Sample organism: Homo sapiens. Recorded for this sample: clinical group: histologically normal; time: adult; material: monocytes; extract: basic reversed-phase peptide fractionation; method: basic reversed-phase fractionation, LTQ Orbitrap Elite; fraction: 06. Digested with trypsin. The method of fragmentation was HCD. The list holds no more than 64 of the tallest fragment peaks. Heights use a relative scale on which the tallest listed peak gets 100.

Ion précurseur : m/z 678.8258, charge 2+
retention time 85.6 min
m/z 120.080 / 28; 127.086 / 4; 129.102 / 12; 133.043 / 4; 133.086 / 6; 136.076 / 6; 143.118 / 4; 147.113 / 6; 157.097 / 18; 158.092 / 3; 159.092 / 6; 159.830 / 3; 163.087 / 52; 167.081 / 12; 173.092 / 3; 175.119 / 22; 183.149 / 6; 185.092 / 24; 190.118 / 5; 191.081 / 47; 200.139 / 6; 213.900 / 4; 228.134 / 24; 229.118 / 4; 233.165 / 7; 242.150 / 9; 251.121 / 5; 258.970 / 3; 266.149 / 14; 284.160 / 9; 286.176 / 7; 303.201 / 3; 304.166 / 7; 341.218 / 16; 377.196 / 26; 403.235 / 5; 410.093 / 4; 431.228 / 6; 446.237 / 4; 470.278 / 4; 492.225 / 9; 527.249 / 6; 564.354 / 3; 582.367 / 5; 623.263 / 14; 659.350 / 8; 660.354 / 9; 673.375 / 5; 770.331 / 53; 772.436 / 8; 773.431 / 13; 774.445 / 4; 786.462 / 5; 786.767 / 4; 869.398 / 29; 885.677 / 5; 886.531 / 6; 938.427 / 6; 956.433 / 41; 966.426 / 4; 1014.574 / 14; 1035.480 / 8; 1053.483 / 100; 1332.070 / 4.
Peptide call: [Carbamyl]-FLPSVFMDAMR
Probability correct: 99%
Mods: carbamylation on the N-terminus
Elemental formula: C61H93N15O16S2
Backbone bonds with an ion: 9 of 10
Protein match: DnaJ homolog subfamily C member 13 (DNAJC13, O75165)
Protein positions: 1899-1909
Protein's organism: Homo sapiens
Identified fragments: 175.119 y1, 377.196 y3, 492.225 y4, 623.263 y5, 770.331 y6, 869.398 y7, 956.433 y8, 1053.483 y9, 527.249 y9^2+, 191.081 b1, 304.166 b2, 158.092 y1-NH3, 938.427 y8-H2O, 1035.480 y9-H2O, 163.087 a1, 157.097 int. PS-CO, 167.081 int. PS-H2O, 185.092 int. PS, 266.149 int. PSV-H2O, 284.160 int. PSV, 431.228 int. PSVF, 120.080 F immonium